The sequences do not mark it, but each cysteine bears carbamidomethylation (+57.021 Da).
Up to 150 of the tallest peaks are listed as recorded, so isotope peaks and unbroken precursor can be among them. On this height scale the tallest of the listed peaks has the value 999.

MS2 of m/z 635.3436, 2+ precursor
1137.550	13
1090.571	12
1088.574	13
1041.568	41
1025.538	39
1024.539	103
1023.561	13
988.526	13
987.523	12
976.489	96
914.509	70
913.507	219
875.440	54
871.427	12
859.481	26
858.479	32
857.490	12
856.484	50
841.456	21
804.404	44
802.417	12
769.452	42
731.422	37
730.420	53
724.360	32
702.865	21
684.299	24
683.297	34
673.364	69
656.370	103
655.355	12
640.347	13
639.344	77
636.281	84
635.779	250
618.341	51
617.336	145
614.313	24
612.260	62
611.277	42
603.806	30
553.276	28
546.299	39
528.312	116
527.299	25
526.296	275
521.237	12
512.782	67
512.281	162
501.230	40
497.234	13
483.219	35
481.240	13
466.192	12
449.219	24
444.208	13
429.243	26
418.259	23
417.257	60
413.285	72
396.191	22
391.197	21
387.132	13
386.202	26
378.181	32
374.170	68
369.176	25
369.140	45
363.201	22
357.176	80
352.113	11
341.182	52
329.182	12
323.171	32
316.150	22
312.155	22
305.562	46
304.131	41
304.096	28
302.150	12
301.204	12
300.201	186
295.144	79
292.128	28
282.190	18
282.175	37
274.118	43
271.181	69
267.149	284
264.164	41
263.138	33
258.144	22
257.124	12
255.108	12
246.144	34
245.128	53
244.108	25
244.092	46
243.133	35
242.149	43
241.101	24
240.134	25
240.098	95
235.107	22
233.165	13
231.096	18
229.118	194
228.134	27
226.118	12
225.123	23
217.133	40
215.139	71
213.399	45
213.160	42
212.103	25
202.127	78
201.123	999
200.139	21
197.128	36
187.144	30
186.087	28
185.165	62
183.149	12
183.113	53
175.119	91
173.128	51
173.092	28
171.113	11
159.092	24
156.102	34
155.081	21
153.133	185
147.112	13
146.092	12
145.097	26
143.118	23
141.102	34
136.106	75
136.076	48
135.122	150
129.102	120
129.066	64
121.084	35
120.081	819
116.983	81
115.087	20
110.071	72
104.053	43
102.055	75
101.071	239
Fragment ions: y1+ at 153.13; y2+ at 300.20; y3+ at 413.29; y4+ at 528.31; y5+ at 656.37; y6+ at 769.45; y7+ at 856.48; y8+ at 913.51; y9+ at 1041.57; b2+ at 229.12; b3+ at 357.18; b5+ at 501.23; b6+ at 614.31; y1-H2O+ at 135.12; y1-NH3+ at 136.11; y2-H2O+ at 282.19; y5-NH3+ at 639.34; y9-H2O+ at 1023.56; y9-NH3+ at 1024.54; y9-H2O++ at 512.28; b4-H2O+ at 396.19; b5-H2O+ at 483.22; b7-H2O+ at 724.36; a2+ at 201.12; a3+ at 329.18; internal QG at 186.09; internal GSL-H2O at 240.13; internal IQ at 242.15; internal QD at 244.09; internal GSL at 258.14; internal IQGS at 386.20; internal SLQD at 444.21; imm(Q) at 101.07; imm(F) at 120.08; imm(F) 13C at 121.08; a2+ 13C at 202.13; y2+ 13C at 301.20; y9-H2O++ 13C at 512.78; y5-NH3+ 13C at 640.35; y7+ 13C at 857.49; y8+ 13C at 914.51; y9-NH3+ 13C at 1025.54
Proposed peptide: DIQGSLQDIFK[Label:13C(6)]
Assignment confidence: firm, 99%
Chemical formula: C50[13C]6H90N14O19 | Calculated monoisotopic mass: 1268.6708 Da | Precursor mass error: +1.5 ppm | Bonds covered: 9 of 10 | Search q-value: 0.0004

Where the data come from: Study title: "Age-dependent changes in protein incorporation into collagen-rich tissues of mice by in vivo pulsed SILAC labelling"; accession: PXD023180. The biological source of the sample is Mus musculus. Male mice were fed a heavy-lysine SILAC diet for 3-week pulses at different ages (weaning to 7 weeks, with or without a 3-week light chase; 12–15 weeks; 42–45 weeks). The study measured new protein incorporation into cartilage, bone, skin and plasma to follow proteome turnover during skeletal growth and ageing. Bone/cartilage: DTT/IAA, 4 M GuHCl, trypsin; plasma and cryomilled skin: urea/SDS extraction, methanol/chloroform precipitation, trypsin; C18 SPE. Nano-LC (50 cm EASY-Spray, 60 min gradient) on Orbitrap Fusion Lumos or Q Exactive HF. Conditions of this sample: treatment: pulsed SILAC heavy lysine diet. Proteins were proteolysed with trypsin. Which fragmentation method? HCD.